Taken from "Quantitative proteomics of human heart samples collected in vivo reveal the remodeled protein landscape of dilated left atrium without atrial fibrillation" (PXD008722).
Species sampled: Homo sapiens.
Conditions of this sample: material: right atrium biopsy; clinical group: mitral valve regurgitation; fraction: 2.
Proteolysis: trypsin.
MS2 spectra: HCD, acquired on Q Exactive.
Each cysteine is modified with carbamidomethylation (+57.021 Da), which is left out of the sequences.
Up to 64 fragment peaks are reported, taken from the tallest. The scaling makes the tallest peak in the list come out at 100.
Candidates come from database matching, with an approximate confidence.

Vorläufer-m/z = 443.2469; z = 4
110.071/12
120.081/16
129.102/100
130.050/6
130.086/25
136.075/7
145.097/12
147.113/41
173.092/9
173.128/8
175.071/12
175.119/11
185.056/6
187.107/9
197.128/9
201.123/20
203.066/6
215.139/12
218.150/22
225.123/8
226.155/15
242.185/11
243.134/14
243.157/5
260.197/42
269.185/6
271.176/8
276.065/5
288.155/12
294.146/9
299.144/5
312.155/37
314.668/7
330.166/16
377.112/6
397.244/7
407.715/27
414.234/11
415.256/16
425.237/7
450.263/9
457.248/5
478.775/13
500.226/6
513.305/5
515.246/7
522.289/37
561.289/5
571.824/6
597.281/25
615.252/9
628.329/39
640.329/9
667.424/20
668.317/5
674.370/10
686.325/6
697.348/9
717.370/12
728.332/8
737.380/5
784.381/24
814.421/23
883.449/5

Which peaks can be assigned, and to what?
y1 +K at 147.11, y2 +I at 260.20, y5 +EGD at 561.29, y6 +L at 674.37, y8 2+ +PK at 450.26, y9 2+ +G at 478.78, y10 2+ +S at 522.29, y11 2+ +V at 571.82, b2 +LK at 242.19, b4 +GD at 414.23, b5 +V at 513.31, b6 +D at 628.33, b6 2+ at 314.67, b8 +VS at 814.42, b8 2+ at 407.72, y1-H2O at 129.10, y1-NH3 at 130.09, internal PKLEGD at 640.33

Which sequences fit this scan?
{"LKGDVDVSGPKLEGDIK": "99%"}

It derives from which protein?
Neuroblast differentiation-associated protein AHNAK (AHNAK, Q09666), residues 3307 to 3323.

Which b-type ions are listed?
b2, b4, b5, b6 and b8.